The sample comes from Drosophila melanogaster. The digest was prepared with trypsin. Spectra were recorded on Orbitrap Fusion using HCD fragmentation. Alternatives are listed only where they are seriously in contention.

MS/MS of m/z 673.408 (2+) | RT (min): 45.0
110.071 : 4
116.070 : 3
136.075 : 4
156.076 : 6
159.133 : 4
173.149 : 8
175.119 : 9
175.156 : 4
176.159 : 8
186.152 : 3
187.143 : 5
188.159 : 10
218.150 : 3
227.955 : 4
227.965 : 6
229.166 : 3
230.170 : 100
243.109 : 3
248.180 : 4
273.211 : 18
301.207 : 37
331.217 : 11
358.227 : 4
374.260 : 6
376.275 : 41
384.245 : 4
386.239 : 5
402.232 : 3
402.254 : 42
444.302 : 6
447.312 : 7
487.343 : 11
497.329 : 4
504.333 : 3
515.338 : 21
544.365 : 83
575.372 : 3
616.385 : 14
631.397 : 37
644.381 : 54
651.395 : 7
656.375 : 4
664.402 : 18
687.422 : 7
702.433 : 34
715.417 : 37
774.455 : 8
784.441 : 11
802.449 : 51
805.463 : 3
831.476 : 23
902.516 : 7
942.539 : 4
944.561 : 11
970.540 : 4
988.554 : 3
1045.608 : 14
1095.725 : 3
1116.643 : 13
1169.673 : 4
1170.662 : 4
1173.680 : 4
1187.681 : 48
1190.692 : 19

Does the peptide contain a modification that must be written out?
Yes, the peptide bears a TMT 6/10/11-plex tag on the N-terminus and a TMT 6/10/11-plex tag on K9.

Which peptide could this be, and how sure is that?
(tmt)-ATLEASPAK(tmt) - 99%

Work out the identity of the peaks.
mz,ion
230.17,tag ion
544.37,y3
644.38,b4
802.45,b6
402.25,b2
376.28,y1
301.21,b1
715.42,b5
631.40,y4
702.43,y5
831.48,y6
515.34,b3
273.21,a1
664.40,prec-H2O++
1045.61,y8
616.39,a4
784.44,b6-H2O
944.56,y7
487.34,a3
774.46,a6
447.31,y2
687.42,a5
374.26,a2
384.25,b2-H2O
970.54,b8
497.33,b3-H2O
942.54,a8

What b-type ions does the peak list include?
b1, b2, b3, b4, b5, b6 and b8.

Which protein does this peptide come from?
Anillin (scra, Q9V4P1), residues 75 to 83.

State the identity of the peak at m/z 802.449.
m/z 802.449 is identified as b6, representing the first 6 residues (ATLEAS), charge 1+.